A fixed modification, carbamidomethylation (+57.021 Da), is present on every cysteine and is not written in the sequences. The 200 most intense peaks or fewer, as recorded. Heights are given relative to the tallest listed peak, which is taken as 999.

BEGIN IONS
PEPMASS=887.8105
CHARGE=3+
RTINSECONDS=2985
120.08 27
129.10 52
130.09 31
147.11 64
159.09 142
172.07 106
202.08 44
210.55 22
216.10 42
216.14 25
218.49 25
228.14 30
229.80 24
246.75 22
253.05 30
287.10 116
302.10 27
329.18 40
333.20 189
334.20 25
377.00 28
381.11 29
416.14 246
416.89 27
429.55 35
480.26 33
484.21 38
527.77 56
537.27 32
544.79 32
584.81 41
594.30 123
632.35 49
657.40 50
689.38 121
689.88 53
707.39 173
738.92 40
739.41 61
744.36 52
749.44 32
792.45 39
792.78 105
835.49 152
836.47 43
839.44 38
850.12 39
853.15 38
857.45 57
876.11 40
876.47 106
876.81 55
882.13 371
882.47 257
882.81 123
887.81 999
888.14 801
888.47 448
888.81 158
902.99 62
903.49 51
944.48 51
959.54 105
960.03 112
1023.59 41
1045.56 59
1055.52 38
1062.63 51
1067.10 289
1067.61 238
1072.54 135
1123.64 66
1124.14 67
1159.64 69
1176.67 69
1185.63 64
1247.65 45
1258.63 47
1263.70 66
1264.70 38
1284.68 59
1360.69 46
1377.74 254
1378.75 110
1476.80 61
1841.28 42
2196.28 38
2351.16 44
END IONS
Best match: NGDEISKLSQLVNSNNLKLNFWK
Posterior probability: 0.99
Lower-ranked matches: n/a
PTMs: none
Elemental formula: C118H189N33O37
Calculated monoisotopic mass: 2660.3922 Da
Protein: Carboxypeptidase A4 (CPA4, Q9UI42)
Position in protein: 33-55
Explained peaks:
  120.08 Imm-F
  129.10 y1-H2O
  130.09 y1-NH3
  147.11 y1
  159.09 Imm-W
  172.07 b2
  202.08 int. NS
  216.10 int. SQ
  216.14 int. SK
  228.14 int. NL
  287.10 b3
  302.10 int. GDE
  333.20 y2
  334.20 y2+i
  416.14 b4
  480.26 y3
  527.77 b10-H2O^2
  584.81 b11-NH3^2
  594.30 y4
  632.35 y10^2
  689.38 y11^2
  689.88 y11^2+i
  707.39 y5
  738.92 y12^2
  744.36 b7
  792.45 y20^3
  792.78 y20^3+i
  835.49 y6
  839.44 b8-H2O
  857.45 b8
  882.13 precursor-NH3^3
  882.47 precursor-NH3^3+i
  882.81 precursor-NH3^3+2i
  887.81 precursor^3
  888.14 precursor^3+i
  888.47 precursor^3+2i
  888.81 precursor^3+3i
  902.99 y15^2
  903.49 y15^2+i
  944.48 b9
  959.54 y16^2
  960.03 y16^2+i
  1023.59 y17^2
  1055.52 b10-NH3
  1062.63 y8
  1067.10 y18^2
  1072.54 b10
  1123.64 y19^2
  1124.14 y19^2+i
  1159.64 y9-NH3
  1176.67 y9
  1185.63 b11
  1263.70 y10
  1284.68 b12
  1360.69 y11-NH3
  1377.74 y11
  1378.75 y11+i
  1476.80 y12

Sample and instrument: Organism of origin: Homo sapiens. Proteolysis was carried out with trypsin. The fragmentation method was HCD.